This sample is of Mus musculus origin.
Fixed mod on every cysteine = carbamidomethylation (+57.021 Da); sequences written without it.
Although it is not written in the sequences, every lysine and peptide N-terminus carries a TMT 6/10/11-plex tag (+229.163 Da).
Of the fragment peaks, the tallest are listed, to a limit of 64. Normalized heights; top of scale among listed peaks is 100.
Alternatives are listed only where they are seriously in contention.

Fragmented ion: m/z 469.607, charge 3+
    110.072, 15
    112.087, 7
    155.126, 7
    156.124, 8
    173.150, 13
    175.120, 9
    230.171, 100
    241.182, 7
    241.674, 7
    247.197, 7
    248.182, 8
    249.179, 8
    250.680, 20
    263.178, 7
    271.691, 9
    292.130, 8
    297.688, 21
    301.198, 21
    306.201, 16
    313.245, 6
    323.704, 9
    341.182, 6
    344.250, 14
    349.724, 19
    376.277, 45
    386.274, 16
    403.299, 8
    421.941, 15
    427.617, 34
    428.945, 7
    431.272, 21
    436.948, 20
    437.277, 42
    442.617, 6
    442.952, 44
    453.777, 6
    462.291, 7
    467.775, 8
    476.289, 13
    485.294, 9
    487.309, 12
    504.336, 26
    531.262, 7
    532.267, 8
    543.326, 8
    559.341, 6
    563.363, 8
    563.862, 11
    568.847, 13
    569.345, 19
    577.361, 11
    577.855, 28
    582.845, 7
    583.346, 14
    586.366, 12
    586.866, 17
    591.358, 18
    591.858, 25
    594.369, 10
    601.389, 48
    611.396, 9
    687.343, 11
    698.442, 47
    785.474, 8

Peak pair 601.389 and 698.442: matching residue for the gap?
Peak-to-peak difference 97.053; matches proline (P), residue mass 97.053.

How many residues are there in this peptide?
The peptide is 7 residues long.

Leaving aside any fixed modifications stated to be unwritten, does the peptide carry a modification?
Yes, report phosphorylation on S3.

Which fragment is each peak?
R-NH3 immonium 112.087; cleaved tag 230.171; b2-NH3 2+ 263.178; b2 2+ 271.691; y3 2+ 301.198; b3-H3PO4 2+ 306.201; y6 3+ 341.182; y4 2+ 349.724; y1 376.277; b1 386.274; p-H3PO4 3+ 436.948; y6-H3PO4 2+ 462.291; y2-NH3 487.309; y2 504.336; y3 601.389; b3-H3PO4 611.396; y4 698.442

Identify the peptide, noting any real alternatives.
RRS[Phospho]PPQK
Est. probability: 99%